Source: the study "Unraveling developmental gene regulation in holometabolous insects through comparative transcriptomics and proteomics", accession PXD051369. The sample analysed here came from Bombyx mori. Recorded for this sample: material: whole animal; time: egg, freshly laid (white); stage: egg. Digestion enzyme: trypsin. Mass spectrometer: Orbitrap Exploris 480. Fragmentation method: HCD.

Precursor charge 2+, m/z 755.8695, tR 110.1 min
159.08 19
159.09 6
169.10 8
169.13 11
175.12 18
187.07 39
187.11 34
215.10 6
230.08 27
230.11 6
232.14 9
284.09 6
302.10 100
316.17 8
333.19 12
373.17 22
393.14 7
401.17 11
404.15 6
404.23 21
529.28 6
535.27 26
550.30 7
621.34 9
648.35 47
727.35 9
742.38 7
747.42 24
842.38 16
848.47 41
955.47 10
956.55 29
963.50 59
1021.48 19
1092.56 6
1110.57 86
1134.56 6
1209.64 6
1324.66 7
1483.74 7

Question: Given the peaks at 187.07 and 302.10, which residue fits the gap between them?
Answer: A residue mass of 115.03, that of aspartate (D), matches the observed gap of 115.03.

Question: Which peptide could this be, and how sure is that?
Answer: GEDVFDTVLMATGR [secure]

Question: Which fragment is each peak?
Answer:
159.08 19 a2
159.09 6 ?
169.10 8 ?
169.13 11 ?
175.12 18 y1
187.07 39 b2
187.11 34 DV-CO internal
215.10 6 DV internal
230.08 27 ?
230.11 6 ATG internal
232.14 9 y2
284.09 6 b3-H2O
302.10 100 b3
316.17 8 y3-NH3
333.19 12 y3
373.17 22 a4
393.14 7 ?
401.17 11 b4
404.15 6 ?
404.23 21 y4
529.28 6 ?
535.27 26 y5
550.30 7 ?
621.34 9 ?
648.35 47 y6
727.35 9 y13(2+)
742.38 7 ?
747.42 24 y7
842.38 16 ?
848.47 41 y8
955.47 10 ?
956.55 29 ?
963.50 59 y9
1021.48 19 ?
1092.56 6 y10-H2O
1110.57 86 y10
1134.56 6 ?
1209.64 6 y11
1324.66 7 y12
1483.74 7 ?

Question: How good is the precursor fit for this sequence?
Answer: The m/z should be 755.8639 in theory, so the error is +7.3 ppm.

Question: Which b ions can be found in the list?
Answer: b2, b3 and b4.

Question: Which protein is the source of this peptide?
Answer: thioredoxin-disulfide reductase (NADPH) (A0A8R2LXS3), residues 310 to 323; the same sequence is also encoded elsewhere (other genes: 6).

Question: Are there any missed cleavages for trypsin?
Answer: Missed cleavages: none.